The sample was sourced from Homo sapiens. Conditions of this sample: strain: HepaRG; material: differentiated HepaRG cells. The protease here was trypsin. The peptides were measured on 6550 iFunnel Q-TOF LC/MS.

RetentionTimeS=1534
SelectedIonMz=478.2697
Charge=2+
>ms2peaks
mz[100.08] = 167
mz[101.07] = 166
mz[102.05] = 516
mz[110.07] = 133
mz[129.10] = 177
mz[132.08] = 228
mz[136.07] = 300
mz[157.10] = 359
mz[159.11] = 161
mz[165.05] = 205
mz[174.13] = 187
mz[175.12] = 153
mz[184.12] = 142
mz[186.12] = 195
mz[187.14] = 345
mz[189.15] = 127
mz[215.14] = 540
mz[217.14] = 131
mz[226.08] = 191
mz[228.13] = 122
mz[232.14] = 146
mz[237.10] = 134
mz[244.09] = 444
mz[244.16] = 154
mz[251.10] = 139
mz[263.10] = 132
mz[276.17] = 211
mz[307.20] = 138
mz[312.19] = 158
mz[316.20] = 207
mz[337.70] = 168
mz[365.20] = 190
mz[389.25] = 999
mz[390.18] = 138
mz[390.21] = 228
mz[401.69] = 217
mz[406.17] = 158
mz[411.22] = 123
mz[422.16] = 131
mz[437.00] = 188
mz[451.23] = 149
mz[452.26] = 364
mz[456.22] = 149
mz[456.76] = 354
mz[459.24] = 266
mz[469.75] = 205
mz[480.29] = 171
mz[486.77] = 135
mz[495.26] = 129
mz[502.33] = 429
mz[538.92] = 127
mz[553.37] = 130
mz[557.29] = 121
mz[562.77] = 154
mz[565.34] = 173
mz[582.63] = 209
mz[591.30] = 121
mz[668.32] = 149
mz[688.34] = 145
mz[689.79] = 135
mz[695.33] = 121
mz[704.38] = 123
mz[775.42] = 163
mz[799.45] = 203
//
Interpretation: [Carbamyl]-LAYIAHPK (0.40) or something unlisted (0.60)
Ions assigned:
  452.26 y4
  157.10 b1
  136.07 Y immonium
  469.75 precursor-NH3++
  799.45 y7
  129.10 a1
  565.34 y5
  244.16 y2
  110.07 H immonium
  228.13 b2